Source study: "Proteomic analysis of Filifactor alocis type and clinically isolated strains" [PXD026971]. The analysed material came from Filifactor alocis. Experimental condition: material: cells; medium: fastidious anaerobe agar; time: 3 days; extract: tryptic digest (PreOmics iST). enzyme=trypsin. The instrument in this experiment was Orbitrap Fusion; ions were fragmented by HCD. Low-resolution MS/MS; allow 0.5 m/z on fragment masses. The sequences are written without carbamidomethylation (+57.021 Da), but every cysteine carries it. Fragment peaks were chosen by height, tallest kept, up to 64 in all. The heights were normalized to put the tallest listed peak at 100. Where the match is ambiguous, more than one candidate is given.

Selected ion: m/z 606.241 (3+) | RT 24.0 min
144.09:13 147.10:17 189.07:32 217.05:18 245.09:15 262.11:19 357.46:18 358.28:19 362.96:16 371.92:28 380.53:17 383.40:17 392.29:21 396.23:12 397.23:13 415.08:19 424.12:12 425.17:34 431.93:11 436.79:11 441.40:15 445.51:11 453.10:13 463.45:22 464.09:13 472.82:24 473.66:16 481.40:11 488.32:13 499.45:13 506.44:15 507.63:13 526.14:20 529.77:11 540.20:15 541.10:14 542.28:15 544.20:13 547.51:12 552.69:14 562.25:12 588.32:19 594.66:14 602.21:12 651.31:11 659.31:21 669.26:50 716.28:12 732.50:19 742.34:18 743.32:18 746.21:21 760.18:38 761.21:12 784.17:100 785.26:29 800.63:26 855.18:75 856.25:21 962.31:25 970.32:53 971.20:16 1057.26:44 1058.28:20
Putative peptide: DTDRNGTSDADEDYDK, firm, 99%
Modified residues: none | Molecular formula: C70H105N21O36 | Calculated monoisotopic mass: 1815.7031 Da | Cleavages seen: 13 of 15 | Protein match: SLH domain-containing protein (HMPREF0389_01532, D6GTU3) | Species: Filifactor alocis | Precursor neutral mass: 1815.701 Da | Stretches of unproven order: D1-T2, D3-R4
Explained peaks: y1 = 147.10, a2 = 189.07, b2 = 217.05, y2-NH3 or b4(2+) = 245.09, y2 = 262.11, b8(2+) = 424.12, y3 = 425.17, b9-H2O(2+) = 472.82, b4 = 488.32, y4 = 540.20, b5 = 602.21, y5-H2O = 651.31, b6 = 659.31, y5 = 669.26, b7-H2O = 742.34, b7 = 760.18, b7+i = 761.21, y6 = 784.17, y6+i = 785.26, y14(2+) = 800.63, y7 = 855.18, y7+i = 856.25, b9 = 962.31, y8 = 970.32, y8+i = 971.20, y9 = 1057.26, y9+i = 1058.28